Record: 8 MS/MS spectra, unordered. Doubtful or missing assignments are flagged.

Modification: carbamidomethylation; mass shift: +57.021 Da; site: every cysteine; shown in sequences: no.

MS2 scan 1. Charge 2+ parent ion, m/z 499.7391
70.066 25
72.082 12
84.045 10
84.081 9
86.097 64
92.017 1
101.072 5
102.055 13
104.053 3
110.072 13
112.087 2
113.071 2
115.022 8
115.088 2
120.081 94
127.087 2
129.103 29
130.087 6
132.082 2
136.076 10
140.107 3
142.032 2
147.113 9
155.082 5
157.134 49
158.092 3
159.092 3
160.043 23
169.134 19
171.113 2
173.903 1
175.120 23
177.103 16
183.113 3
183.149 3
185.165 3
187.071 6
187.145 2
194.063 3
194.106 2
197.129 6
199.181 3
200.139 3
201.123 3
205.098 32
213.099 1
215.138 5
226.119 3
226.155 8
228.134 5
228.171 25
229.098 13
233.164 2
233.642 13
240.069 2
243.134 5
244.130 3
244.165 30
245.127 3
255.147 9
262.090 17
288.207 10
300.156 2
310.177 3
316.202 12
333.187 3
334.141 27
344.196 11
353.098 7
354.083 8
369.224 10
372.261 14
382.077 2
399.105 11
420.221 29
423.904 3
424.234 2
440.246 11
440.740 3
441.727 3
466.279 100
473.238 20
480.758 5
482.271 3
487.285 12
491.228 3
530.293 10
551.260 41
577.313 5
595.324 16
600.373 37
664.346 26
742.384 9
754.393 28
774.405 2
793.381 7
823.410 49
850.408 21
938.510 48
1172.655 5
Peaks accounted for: y(1) +R at 175.120 | y(3) +AS at 333.187 | y(4) +S at 420.221 | y(5) +M at 551.260 | y(6) +L at 664.346 | y(7) +E at 793.381 | y(8) +G at 850.408 | b(2) +FG at 205.098 | b(3) +E at 334.141 | y(1)-17 at 158.092 | y(2)-17 at 245.127 | a(2) at 177.103 | int(GEL) at 300.156 | Imm-E-18 at 84.045 | Imm-L/I at 86.097 | Imm-E at 102.055 | Imm-M at 104.053 | Imm-R-17 at 112.087 | Imm-F at 120.081
Possible sequences:
- FGELMSASR with an M+1 precursor (0.90)
Backbone bonds with an ion: 7 of 8; Neutral mass: 997.464 Da (M+1 peak); Order not fixed by the main ion series: A7-S8

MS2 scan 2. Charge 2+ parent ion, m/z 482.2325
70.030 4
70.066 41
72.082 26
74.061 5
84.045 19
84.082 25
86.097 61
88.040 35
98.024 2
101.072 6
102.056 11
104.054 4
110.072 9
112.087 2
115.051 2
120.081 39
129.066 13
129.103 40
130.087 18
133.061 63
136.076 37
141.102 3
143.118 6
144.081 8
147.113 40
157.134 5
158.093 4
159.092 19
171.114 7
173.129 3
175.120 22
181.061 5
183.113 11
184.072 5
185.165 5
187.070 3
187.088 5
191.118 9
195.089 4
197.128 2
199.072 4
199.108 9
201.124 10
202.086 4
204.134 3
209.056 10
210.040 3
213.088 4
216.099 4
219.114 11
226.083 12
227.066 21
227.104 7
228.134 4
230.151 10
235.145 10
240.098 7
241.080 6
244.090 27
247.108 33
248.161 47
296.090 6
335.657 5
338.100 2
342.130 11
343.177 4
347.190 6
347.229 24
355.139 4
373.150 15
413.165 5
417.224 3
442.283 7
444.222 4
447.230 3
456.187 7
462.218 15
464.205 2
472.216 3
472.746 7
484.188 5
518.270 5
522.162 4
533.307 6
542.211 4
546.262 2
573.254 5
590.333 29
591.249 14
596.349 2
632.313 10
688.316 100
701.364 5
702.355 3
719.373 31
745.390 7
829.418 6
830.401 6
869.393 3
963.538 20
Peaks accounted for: y(1) +K at 147.113 | y(2) +T at 248.161 | y(3) +V at 347.229 | y(4) +W at 533.307 | y(5) +G at 590.333 | y(6) +E at 719.373 | b(2) +DQ at 244.090 | y(1)-18 at 129.103 | y(1)-17 at 130.087 | y(2)-18 at 230.151 | y(6)-18 at 701.364 | y(6)-17 at 702.355 | y(7)-18 at 829.418 | y(7)-17 at 830.401 | b(2)-18 at 226.083 | b(2)-17 at 227.066 | a(1) at 88.040 | a(2) at 216.099 | int(GWV) at 343.177 | int(EGW-18) at 355.139 | int(EGW) at 373.150 | int(GWVT) at 444.222 | int(EGWV) at 472.216 | Imm-V at 72.082 | Imm-T at 74.061 | Imm-E-18 at 84.045 | Imm-K-17 at 84.082 | Imm-Q at 101.072 | Imm-E at 102.056 | Imm-W at 159.092
Possible sequences:
- DQEGWVTK with an M+1 precursor (0.99)
Backbone bonds with an ion: 6 of 7; Neutral mass: 962.450 Da (M+1 peak); Order not fixed by the main ion series: D1-Q2

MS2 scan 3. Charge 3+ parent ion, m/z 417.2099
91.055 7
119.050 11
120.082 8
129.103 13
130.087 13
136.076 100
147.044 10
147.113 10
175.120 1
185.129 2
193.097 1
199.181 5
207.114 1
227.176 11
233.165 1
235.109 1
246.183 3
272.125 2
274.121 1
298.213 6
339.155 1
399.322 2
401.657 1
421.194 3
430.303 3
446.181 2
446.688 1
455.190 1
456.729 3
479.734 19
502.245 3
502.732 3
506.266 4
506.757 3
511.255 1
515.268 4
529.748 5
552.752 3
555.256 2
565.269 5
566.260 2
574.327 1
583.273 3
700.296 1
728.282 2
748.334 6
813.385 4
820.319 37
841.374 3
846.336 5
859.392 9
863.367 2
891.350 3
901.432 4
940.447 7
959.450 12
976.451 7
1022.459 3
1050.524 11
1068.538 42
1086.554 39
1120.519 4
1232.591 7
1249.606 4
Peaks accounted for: y(1) +K at 147.113 | y(2) +V at 246.183 | y(4) +AL at 430.303 | y(5) +D(+37.95) at 583.273 | y(9)^2 at 515.268 | y(10) +G at 1086.554 | b(4) at 455.190 | b(7) +IVD(+37.95) at 820.319 | b(8) +A at 891.350 | y(1)-18 at 129.103 | y(1)-17 at 130.087 | y(5)-18 at 565.269 | y(9)-18^2 at 506.266 | y(9)-17^2 at 506.757 | y(10)-18 at 1068.538 | a(2) at 193.097 | a(8) at 863.367 | precursor at 1249.606 | int(AL) at 185.129 | int(SF-28) at 207.114 | int(SF) at 235.109 | Imm-F at 120.082 | Imm-Y at 136.076
Possible sequences:
- YGSFIVDALVK with a calcium ion in place of two protons (+37.947 Da); the site is not settled (0.90)
Neutral mass: 1248.608 Da

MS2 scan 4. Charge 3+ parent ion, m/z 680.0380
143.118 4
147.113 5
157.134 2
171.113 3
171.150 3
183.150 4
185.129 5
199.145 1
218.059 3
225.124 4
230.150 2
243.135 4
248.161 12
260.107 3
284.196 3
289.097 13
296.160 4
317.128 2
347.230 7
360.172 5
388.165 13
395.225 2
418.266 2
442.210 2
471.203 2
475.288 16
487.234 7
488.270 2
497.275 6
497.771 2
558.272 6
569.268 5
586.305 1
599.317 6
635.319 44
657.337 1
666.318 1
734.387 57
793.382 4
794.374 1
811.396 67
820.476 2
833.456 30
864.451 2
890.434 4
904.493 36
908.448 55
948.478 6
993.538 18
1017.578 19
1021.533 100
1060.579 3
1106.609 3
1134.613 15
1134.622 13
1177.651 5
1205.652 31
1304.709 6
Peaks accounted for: y(1) +K at 147.113 | y(2) +T at 248.161 | y(3) +V at 347.230 | y(4) +A at 418.266 | y(5) +G at 475.288 | y(6) +C at 635.319 | y(7) +V at 734.387 | y(8) +V at 833.456 | y(9) +A at 904.493 | y(10) +L at 1017.578 | b(2) +(+27.99)-LT at 243.135 | b(5) +AER at 599.317 | b(7) +PD at 811.396 | b(8) +P at 908.448 | b(9) +I at 1021.533 | b(10) +L at 1134.613 | b(11) +A at 1205.652 | y(2)-18 at 230.150 | b(2)-18 at 225.124 | b(3)-18 at 296.160 | b(7)-18 at 793.382 | b(7)-17 at 794.374 | b(8)-18 at 890.434 | a(9) at 993.538 | int(AV-28) at 143.118 | int(LA-28) at 157.134 | int(AV) at 171.113 | int(VV-28) at 171.150 | int(LA) at 185.129 | int(VV) at 199.145 | int(CG) at 218.059 | int(VC) at 260.107 | int(LAV) at 284.196 | int(CGA) at 289.097 | int(VCG) at 317.128 | int(VCGA) at 388.165
Possible sequences:
- (+27.99)-LTAERPDPILAVVCGAVTK (0.75)
- LT(+27.99)AERPDPILAVVCGAVTK (0.15)
Too few site-determining ions to place the modification firmly.
Neutral mass: 2037.092 Da

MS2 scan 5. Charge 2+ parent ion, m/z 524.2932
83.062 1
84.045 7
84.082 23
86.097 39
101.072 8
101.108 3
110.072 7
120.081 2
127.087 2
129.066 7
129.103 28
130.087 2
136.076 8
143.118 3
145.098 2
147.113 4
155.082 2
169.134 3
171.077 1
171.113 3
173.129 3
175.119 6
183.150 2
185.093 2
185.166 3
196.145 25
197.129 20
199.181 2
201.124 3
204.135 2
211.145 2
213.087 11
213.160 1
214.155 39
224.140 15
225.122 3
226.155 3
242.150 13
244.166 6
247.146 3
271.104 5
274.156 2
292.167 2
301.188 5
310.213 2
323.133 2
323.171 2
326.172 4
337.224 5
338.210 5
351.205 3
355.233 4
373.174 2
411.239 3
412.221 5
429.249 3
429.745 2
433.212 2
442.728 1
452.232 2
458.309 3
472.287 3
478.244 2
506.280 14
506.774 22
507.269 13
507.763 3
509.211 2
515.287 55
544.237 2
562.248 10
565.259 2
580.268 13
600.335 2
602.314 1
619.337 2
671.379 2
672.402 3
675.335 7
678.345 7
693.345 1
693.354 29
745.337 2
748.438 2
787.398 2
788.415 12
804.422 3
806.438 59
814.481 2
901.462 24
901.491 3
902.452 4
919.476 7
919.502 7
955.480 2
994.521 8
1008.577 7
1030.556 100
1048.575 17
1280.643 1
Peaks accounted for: y(1) +K at 147.113 | y(2) +P at 244.166 | y(3) +G at 301.188 | y(4) +Q at 429.249 | y(5) +E(+21.98) at 580.268 | y(6) +L at 693.354 | y(7) +I at 806.438 | b(2) +QI at 242.150 | b(3) +I at 355.233 | b(5) +LE(+21.98) at 619.337 | b(7) +QG at 804.422 | b(8) +P at 901.462 | y(1)-18 at 129.103 | y(1)-17 at 130.087 | y(2)-18 at 226.155 | y(4)-17 at 412.221 | y(6)-18 at 675.335 | y(7)-18 at 788.415 | b(2)-18 at 224.140 | b(2)-17 at 225.122 | b(3)-18 at 337.224 | b(3)-17 at 338.210 | b(5)-17 at 602.314 | b(7)-17 at 787.398 | a(1) at 101.072 | a(2) at 214.155 | precursor-18^2 at 515.287 | int(GP-28) at 127.087 | int(GP) at 155.082 | Imm-Q-17 at 84.045 | Imm-K-17 at 84.082 | Imm-L/I at 86.097 | Imm-K at 101.108
Possible sequences:
- QIILEQGPK plus a sodium ion in place of a proton (+21.982 Da), site not determined (0.90)
Neutral mass: 1046.572 Da

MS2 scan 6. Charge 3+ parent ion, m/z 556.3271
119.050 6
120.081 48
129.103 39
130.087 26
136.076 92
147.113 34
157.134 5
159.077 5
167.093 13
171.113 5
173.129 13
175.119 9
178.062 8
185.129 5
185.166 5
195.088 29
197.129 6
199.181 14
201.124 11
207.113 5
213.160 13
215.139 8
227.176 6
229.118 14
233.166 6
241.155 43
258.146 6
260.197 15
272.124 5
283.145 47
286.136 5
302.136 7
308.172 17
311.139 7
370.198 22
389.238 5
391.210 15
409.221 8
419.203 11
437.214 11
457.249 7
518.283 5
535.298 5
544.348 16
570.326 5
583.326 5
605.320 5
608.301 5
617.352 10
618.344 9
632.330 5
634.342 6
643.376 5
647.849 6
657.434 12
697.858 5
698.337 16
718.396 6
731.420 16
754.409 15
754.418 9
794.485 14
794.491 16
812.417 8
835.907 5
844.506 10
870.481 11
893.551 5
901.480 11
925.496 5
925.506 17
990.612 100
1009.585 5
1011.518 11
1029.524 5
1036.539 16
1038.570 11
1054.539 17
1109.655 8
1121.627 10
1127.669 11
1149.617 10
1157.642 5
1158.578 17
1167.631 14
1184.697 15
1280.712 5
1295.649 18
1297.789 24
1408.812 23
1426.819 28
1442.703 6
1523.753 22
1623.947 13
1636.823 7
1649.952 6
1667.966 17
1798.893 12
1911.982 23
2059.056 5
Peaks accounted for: y(1) +K at 147.113 | y(2) +I at 260.197 | y(5) +GNI at 544.348 | y(6) +L at 657.434 | y(7) +H at 794.491 | y(8) +V at 893.551 | y(9) +P at 990.612 | y(10) +H at 1127.669 | y(11) +G at 1184.697 | y(12) +L at 1297.789 | y(13) +E at 1426.819 | b(2) +(+27.99)-LV at 241.155 | b(3) +E at 370.198 | b(12)^2 at 647.849 | y(1)-18 at 129.103 | y(1)-17 at 130.087 | y(7)-17^2 at 389.238 | y(13)-18 at 1408.812 | a(2) at 213.160 | int(LGH) at 308.172 | int(GHPV) at 391.210 | int(ELGH) at 437.214
Possible sequences:
- (+27.99)-LVELGHPVHLGNIIK (0.85)
Error: +1.7 ppm; Backbone bonds with an ion: 12 of 14; Neutral mass: 1665.959 Da; Order not fixed by the main ion series: L1-V2, G11-N12

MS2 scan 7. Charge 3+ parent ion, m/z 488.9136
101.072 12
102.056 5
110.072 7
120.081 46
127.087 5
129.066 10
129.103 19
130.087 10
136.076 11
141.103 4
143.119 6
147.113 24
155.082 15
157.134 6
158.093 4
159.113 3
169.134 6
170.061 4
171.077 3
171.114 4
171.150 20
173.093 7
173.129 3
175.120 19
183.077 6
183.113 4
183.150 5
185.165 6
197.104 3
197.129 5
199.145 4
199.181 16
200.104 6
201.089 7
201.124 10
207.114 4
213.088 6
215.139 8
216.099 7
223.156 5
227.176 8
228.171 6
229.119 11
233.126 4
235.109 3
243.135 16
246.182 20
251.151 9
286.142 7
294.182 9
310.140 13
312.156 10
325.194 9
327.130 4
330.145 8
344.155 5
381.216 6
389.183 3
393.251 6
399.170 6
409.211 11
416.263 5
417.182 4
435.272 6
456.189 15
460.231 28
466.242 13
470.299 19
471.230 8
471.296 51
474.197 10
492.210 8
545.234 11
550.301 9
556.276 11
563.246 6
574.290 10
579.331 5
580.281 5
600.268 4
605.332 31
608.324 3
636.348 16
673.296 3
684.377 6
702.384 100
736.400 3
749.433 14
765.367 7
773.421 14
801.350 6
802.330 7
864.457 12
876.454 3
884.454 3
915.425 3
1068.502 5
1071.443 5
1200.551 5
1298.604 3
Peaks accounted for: y(1) +K at 147.113 | y(2) +F at 294.182 | y(3) +V at 393.251 | y(3)^2 at 197.129 | y(5) +PD at 605.332 | y(6) +P at 702.384 | y(7) +A at 773.421 | b(2) +EA at 201.089 | b(5) +FSG at 492.210 | b(6) +A at 563.246 | y(1)-18 at 129.103 | y(1)-17 at 130.087 | y(6)-18 at 684.377 | y(8)-17 at 884.454 | b(2)-18 at 183.077 | b(3)-18 at 330.145 | b(4)-18 at 417.182 | b(5)-18 at 474.197 | b(6)-18 at 545.234 | b(7)-18 at 673.296 | a(1) at 102.056 | a(2) at 173.093 | int(SGA) at 216.099 | int(PPD) at 310.140 | int(PDV) at 312.156 | int(SGAQ) at 344.155 | int(PPDV) at 409.211 | int(PPDVF) at 556.276 | Imm-Q at 101.072 | Imm-F at 120.081
Possible sequences:
- EAFSGAQAPPDVFK with an M+1 precursor (0.99)
Backbone bonds with an ion: 9 of 13; Neutral mass: 1463.719 Da (M+1 peak); Order not fixed by the main ion series: E1-A2, F3-G5, P10-D11

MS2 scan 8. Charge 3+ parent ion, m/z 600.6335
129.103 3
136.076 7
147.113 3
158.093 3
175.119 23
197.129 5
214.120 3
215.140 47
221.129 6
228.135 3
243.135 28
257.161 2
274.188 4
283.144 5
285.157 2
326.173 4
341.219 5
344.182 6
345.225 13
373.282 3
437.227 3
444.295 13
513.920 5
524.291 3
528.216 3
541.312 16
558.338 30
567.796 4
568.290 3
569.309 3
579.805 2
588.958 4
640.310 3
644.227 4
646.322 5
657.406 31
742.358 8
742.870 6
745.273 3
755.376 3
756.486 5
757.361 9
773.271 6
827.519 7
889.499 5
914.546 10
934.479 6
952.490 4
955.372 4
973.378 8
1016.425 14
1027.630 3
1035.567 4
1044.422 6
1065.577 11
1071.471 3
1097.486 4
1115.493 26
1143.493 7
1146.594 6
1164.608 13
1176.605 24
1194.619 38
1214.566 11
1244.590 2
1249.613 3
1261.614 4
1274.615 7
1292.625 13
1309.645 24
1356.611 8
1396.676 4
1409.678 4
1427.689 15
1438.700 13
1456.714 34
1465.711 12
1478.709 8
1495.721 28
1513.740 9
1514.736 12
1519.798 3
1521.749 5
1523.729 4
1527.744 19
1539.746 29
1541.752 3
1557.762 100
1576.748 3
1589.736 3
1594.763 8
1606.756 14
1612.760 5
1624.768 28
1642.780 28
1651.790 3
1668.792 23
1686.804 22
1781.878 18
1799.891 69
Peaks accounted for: y(1) +R at 175.119 | y(2) +V at 274.188 | y(3) +A at 345.225 | y(4) +V at 444.295 | y(5) +N at 558.338 | y(6) +V at 657.406 | y(8) +AV at 827.519 | y(9) +S at 914.546 | y(10) +L at 1027.630 | y(11) +E(+37.95) at 1194.619 | y(12) +D at 1309.645 | y(13) +F at 1456.714 | y(14) +T at 1557.762 | y(15) +E at 1686.804 | b(2) +LE at 243.135 | b(3) +T at 344.182 | b(6) +FDE(+37.95) at 773.271 | b(8) +LS at 973.378 | b(9) +A at 1044.422 | b(10) +V at 1143.493 | b(12) +VN at 1356.611 | y(1)-17 at 158.093 | y(2)-17 at 257.161 | y(5)-17 at 541.312 | y(11)-18 at 1176.605 | y(12)-17 at 1292.625 | y(12)-18^2 at 646.322 | y(13)-18 at 1438.700 | y(14)-18 at 1539.746 | y(15)-18 at 1668.792 | b(3)-18 at 326.173 | b(8)-18 at 955.372 | a(2) at 215.140 | a(6) at 745.273 | a(9) at 1016.425 | a(10) at 1115.493 | precursor at 1799.891 | int(VN) at 214.120 | int(NVA) at 285.157
Possible sequences:
- LETFDELSAVVNVAVR with a calcium ion in place of two protons (+37.947 Da) (unlocalised) (0.90)
Neutral mass: 1798.879 Da

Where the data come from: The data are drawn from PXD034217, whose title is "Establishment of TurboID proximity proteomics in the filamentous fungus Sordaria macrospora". Sample: Sordaria macrospora. The digesting enzyme was trypsin. MS/MS acquired on Q Exactive HF. These are deconvoluted peaks, so an ion of higher charge, the precursor included, can appear at its 1+ m/z.